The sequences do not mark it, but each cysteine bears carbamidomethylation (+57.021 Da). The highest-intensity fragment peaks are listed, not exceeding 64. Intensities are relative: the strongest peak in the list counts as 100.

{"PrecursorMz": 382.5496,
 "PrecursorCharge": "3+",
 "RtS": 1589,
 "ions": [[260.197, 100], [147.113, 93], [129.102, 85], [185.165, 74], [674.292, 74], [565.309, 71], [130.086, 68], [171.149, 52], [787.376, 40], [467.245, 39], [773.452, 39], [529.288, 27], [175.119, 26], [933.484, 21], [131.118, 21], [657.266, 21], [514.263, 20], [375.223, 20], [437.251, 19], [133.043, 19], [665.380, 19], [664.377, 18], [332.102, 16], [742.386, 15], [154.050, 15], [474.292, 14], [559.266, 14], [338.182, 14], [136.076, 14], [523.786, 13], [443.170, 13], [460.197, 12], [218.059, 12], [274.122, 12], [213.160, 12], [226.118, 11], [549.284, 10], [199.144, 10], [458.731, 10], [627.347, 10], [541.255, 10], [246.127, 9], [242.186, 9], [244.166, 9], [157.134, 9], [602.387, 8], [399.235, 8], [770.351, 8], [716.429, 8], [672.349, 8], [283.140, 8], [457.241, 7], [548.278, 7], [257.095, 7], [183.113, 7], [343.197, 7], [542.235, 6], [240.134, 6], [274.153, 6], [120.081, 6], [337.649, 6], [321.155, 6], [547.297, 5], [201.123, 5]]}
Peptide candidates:
- VLCGNKVDIK (confidence 99%)
Calculated monoisotopic mass: 1144.6274 Da | Precursor mass error: -0.4 ppm | Explained intensity: 50% | Bonds covered: 9 of 9 | Source protein: GTP-binding nuclear protein Ran (RAN, P62826) | Position in protein: 118-127 | Order taken from the database: none
Interpreted peaks:
- 260.197: y2
- 147.113: y1
- 129.102: y1-H2O
- 185.165: a2
- 130.086: y1-NH3
- 467.245: y8 2+
- 773.452: y7
- 933.484: y8
- 375.223: y3
- 133.043: immonium C(cam)
- 332.102: int CGN
- 474.292: y4
- 523.786: y9 2+
- 460.197: int CGNK
- 213.160: b2
- 458.731: y8-NH3 2+
- 242.186: y2-H2O
- 602.387: y5
- 399.235: int GNKV
- 716.429: y6
- 672.349: b6
- 457.241: int NKVD
- 343.197: int KVD

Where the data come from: The biological material was derived from Homo sapiens. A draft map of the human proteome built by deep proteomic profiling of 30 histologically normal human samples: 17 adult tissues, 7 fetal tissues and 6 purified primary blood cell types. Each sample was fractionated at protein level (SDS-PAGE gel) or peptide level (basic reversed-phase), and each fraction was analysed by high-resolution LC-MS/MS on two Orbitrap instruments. Sample details: clinical group: histologically normal; time: fetal; material: gut; extract: basic reversed-phase peptide fractionation; method: basic reversed-phase fractionation, LTQ Orbitrap Elite; fraction: 07. Note that fragmentation was by HCD.